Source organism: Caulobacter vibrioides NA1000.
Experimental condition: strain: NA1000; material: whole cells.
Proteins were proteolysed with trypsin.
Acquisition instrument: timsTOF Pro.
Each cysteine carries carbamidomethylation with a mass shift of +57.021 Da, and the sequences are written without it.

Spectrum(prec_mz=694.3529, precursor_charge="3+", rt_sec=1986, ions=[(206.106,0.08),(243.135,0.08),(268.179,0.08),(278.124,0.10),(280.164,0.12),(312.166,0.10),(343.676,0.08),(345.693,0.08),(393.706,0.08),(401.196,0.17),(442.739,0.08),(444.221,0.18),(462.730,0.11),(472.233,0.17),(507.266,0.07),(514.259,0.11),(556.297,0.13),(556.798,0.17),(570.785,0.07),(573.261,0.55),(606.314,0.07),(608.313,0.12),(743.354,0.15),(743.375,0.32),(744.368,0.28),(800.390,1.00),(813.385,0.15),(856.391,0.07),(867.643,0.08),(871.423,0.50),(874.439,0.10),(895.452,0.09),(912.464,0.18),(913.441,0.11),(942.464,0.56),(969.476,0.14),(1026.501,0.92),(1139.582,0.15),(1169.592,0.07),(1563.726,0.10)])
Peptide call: unknown
Measured neutral mass: 2080.037 Da